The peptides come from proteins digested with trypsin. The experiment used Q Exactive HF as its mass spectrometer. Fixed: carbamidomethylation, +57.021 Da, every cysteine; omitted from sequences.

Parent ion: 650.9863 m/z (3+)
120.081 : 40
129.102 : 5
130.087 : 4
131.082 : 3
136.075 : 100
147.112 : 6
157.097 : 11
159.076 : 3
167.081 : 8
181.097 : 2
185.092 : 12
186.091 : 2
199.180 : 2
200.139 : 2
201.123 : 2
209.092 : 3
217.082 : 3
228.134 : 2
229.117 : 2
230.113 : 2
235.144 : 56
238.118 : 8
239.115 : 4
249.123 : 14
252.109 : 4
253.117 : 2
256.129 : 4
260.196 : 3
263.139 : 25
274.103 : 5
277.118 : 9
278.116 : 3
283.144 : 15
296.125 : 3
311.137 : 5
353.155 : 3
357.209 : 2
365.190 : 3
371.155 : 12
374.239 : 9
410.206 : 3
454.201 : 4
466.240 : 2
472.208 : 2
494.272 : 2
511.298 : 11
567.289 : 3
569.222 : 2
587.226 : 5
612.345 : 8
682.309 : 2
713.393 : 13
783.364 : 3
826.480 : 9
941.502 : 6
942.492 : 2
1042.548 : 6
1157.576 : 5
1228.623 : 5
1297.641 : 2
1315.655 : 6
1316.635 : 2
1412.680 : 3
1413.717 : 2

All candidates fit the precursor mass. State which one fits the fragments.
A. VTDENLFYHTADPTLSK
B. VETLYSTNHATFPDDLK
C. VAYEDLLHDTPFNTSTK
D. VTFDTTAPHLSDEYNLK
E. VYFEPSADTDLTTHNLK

Option: E; peptide: VYFEPSADTDLTTHNLK. Matched b and y ion counts: 2 for A, 4 for B, 1 for C, 4 for D and 14 for E.

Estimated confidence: secure
Labelled peaks: Imm-Y 136.075, a_2 235.144, Imm-F 120.081, b_2 263.139, YF-CO internal 283.144, FE-CO internal 249.123, y_6 713.393, PS internal 185.092, PSAD internal 371.155, y_4 511.298, PS-CO internal 157.097, FE internal 277.118, y_7 826.480, y_3 374.239, PSA-H2O internal 238.118, y_5 612.345, PS-H2O internal 167.081, y_9 1042.548, y_1 147.112, y_8 941.502, y_12 1315.655, y_1-H2O 129.102, PSADTD internal 587.226, y_10 1157.576, YF internal 311.137, SAD internal 274.103, y_11 1228.623, y_1-NH3 130.087, HN internal 252.109, PSA internal 256.129, TTHN internal 454.201, TH internal 239.115, y_2 260.196, SA-CO internal 131.082, SA internal 159.076, HNL internal 365.190, b_3 410.206, THN internal 353.155, DT internal 217.082, DL internal 229.117, DL-CO internal 201.123, y_4-NH3 494.272, y_3-NH3 357.209, THNL internal 466.240, NL-CO internal 200.139, NL internal 228.134, y_12-H2O 1297.641